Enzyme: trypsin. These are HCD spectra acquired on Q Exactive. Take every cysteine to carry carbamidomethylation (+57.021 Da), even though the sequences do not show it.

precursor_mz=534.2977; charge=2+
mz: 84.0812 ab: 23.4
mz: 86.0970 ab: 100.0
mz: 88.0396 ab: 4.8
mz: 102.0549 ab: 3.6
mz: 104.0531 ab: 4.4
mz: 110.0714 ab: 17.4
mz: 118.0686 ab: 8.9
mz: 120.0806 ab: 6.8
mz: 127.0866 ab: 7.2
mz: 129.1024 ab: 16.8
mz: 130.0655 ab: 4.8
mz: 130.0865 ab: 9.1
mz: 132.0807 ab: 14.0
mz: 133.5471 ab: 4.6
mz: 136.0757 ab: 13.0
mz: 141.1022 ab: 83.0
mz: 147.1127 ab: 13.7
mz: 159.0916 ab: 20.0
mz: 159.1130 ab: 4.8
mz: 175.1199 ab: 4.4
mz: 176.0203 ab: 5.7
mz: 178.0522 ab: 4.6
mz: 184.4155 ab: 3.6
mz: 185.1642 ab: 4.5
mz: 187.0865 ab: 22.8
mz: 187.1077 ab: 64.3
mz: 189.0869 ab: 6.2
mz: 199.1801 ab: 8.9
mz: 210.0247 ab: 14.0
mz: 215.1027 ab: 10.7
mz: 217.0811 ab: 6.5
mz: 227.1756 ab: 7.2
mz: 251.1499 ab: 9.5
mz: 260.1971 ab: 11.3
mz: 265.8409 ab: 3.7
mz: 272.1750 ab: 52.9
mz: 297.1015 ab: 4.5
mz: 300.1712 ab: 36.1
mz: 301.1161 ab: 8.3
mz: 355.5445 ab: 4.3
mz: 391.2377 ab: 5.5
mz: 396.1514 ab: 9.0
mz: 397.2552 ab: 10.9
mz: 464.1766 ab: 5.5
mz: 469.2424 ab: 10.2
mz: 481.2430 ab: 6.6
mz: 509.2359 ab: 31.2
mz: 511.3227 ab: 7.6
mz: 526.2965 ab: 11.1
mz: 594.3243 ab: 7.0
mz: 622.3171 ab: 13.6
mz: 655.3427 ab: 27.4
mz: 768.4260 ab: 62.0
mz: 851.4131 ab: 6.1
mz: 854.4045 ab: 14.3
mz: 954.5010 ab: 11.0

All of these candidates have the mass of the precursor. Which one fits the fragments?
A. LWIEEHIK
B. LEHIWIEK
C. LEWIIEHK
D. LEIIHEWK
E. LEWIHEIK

The answer is LWIEEHIK, option A.

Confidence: 99%
Marked peaks:
  84.08 Imm-K-NH3
  86.10 Imm-L/I
  102.05 Imm-E
  110.07 Imm-H
  129.10 y1-H2O
  130.09 y1-NH3
  147.11 y1
  159.09 Imm-W
  251.15 int HI
  260.20 y2
  272.18 a2
  300.17 b2
  396.15 int EEH
  397.26 y3
  469.24 y7-NH3(2+)
  509.24 int IEEH
  526.30 y4
  655.34 y5
  768.43 y6
  954.50 y7